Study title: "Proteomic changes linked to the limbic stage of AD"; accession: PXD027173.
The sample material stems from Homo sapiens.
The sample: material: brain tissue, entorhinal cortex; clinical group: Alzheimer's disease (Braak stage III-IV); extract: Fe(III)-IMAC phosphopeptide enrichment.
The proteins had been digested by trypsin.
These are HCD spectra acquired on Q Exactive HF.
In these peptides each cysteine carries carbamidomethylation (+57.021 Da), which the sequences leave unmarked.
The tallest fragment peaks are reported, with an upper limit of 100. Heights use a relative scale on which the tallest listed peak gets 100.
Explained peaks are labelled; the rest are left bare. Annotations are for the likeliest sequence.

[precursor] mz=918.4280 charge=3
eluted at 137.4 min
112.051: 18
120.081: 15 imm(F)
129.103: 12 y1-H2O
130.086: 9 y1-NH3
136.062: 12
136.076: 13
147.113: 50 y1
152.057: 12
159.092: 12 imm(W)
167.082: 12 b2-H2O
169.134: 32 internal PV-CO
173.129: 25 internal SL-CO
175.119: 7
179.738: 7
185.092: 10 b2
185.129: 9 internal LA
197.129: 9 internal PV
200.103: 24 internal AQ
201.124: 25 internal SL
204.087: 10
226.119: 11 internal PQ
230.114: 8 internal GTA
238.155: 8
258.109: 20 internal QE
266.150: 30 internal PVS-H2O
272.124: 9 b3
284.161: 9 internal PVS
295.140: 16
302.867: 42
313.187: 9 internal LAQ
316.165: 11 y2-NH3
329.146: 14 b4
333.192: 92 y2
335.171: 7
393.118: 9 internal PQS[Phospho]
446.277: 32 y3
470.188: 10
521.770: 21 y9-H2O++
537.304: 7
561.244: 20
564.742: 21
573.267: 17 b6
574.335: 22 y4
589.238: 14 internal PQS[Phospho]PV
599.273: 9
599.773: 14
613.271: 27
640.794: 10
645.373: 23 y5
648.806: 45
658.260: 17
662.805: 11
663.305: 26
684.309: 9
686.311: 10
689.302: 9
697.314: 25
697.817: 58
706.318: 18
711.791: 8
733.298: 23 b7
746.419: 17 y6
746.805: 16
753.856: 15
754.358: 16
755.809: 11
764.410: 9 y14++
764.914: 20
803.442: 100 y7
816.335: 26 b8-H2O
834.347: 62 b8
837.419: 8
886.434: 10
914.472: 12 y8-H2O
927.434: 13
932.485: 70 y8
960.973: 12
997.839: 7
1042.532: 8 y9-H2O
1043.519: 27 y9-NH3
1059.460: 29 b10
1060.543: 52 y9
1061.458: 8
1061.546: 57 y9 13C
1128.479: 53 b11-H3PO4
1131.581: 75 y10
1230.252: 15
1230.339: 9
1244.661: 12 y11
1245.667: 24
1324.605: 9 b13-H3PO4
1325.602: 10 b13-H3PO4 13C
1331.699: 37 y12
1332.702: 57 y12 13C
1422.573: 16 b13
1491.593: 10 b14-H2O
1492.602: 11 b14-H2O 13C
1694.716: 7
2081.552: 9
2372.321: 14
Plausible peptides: {"SPSGPFCTPQS[Phospho]PVSLAQEGTAQIWK": "very high"}
Mods: phosphorylation on S11
Molecular formula: C118H182N31O41PS
Calculated monoisotopic mass: 2752.2568 Da
Precursor error: +2.0 ppm
Explained intensity: 66%
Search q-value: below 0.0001
Protein: Regulator of G-protein signaling 12 (RGS12, O14924)
Protein positions: 1294-1318
Precursor neutral mass: 2752.262 Da